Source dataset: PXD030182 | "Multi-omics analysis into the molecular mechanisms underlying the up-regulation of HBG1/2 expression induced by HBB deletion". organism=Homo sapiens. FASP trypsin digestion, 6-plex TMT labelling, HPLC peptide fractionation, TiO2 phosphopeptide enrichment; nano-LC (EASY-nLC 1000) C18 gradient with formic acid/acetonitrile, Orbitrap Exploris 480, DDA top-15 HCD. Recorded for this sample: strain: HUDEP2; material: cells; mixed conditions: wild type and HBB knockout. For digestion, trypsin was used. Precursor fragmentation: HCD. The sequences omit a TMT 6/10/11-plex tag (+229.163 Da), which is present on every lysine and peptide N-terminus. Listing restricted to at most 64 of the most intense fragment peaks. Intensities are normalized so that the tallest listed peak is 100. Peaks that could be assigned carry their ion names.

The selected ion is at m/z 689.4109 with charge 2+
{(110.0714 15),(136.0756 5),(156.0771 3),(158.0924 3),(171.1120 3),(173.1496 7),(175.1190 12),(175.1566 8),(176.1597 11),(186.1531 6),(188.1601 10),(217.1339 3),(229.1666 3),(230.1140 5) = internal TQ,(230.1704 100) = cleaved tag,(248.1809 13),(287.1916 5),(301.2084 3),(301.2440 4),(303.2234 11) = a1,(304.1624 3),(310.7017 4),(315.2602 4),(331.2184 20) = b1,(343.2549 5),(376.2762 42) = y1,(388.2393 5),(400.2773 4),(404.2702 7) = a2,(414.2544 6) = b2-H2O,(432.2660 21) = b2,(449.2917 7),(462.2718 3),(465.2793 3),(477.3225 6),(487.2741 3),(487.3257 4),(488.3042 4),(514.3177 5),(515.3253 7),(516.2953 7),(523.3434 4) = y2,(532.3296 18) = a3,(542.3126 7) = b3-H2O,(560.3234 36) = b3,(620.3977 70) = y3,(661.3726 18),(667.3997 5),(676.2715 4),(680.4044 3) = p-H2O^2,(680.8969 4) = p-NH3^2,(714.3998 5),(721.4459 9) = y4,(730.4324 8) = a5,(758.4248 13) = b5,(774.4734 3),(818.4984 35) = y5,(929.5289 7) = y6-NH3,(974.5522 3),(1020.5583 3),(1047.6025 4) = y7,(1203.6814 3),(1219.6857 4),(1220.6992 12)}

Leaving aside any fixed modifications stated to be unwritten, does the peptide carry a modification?
No, nothing to report.

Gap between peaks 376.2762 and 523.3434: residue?
gap=147.0672; residue=phenylalanine (F); residue mass=147.0684

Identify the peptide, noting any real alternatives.
TTQPTPFK
ID confidence: 99%
Runners-up: none

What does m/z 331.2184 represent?
The peak at m/z 331.2184 is b1: the first residue (T), charge 1+.

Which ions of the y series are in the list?
y1, y2, y3, y4, y5 and y7.

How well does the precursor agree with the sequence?
Error in ppm: +0.2 (calculated m/z 689.4107).

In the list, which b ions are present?
b1, b2, b3 and b5.